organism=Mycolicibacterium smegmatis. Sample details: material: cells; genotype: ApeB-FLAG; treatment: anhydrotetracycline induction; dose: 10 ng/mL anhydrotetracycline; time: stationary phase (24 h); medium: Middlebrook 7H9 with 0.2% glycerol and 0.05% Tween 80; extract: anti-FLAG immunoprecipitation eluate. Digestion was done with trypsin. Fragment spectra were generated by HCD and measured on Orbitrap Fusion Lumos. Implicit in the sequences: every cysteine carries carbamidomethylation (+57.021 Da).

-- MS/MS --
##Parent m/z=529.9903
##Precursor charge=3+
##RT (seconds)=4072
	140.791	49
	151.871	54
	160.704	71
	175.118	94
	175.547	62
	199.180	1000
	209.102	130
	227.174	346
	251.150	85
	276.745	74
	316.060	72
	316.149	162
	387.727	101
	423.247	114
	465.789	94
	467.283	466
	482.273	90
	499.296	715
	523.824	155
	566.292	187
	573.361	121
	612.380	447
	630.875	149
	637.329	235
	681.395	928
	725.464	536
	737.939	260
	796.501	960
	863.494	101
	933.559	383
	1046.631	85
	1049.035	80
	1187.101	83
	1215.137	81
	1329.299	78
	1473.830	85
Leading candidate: LLTDVLHAILPQVR (firm)
Modifications: none; Elemental formula: C73H126N20O19; Monoisotopic mass: 1586.9508 Da; Backbone bonds with an ion: 11 of 13; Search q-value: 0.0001; Observed mass: 1586.949 Da; Residues the ladder does not order: P11-V13
Marked peaks: {"y1+": 175.118, "a2+": 199.180, "HA internal": 209.102, "b2+": 227.174, "LH internal": 251.150, "TDV internal": 316.149, "b7-H2O++": 387.727, "b8-H2O++": 423.247, "y8++": 467.283, "y4-NH3+": 482.273, "y4+": 499.296, "y9++": 523.824, "y10++": 573.361, "y5+": 612.380, "y11++": 630.875, "y12++": 681.395, "y6+": 725.464, "y13++": 737.939, "y7+": 796.501, "b8+": 863.494, "y8+": 933.559}